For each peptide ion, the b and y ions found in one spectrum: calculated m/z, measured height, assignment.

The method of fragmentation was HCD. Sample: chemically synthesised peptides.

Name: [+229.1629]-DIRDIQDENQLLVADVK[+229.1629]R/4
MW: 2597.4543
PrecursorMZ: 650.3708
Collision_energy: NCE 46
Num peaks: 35
175.119 74 y1
266.692 3 y2^2
307.695 13 b3^2
316.226 63 y3^2
345.197 81 b1
365.208 49 b4^2
373.740 4 y4^2
409.258 7 y5^2
421.750 11 b5^2
458.281 20 b2
458.793 12 y6^2
485.780 23 b6^2
515.335 30 y7^2
532.377 4 y2
543.293 100 b7^2
571.877 10 y8^2
607.814 42 b8^2
631.445 22 y3
635.906 4 y9^2
664.836 65 b9^2
692.927 4 y10^2
728.865 60 b10^2
746.472 7 y4
752.095 4 y17^3
785.407 11 b11^2
814.962 2 y12^2
817.509 17 y5
841.949 3 b12^2
916.578 16 y6
1029.662 13 y7
1085.579 9 b7
1142.746 5 y8
1214.621 2 b8
1328.664 6 b9
1456.723 2 b10

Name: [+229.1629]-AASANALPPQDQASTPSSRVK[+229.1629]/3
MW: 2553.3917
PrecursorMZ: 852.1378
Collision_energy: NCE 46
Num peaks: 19
301.207 25 b1
372.244 21 b2
376.276 14 y1
451.785 3 y6^2
459.276 32 b3
475.344 9 y2
502.309 8 y7^2
530.314 39 b4
644.357 100 b5
645.372 32 y10^2
715.394 57 b6
815.442 4 y13^2
828.478 10 b7
863.968 2 y14^2
902.562 11 y6
1003.610 2 y7
1090.642 4 y8
1161.679 4 y9
1289.737 5 y10

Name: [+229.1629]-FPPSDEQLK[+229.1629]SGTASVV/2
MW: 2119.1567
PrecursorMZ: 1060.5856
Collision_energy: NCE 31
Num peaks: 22
377.239 77 b1
474.291 6 b2
658.376 1 b4
750.927 11 b9^2
773.403 14 b5
794.443 8 b10^2
822.953 6 b11^2
823.944 4 y14^2
872.470 100 y15^2
873.477 13 b12^2
902.446 2 b6
908.996 12 b13^2
952.512 26 b14^2
977.583 8 y8
1002.046 23 b15^2
1030.504 3 b7
1090.667 5 y9
1143.588 3 b8
1218.725 4 y10
1347.768 12 y11
1646.880 4 y14
1743.933 16 y15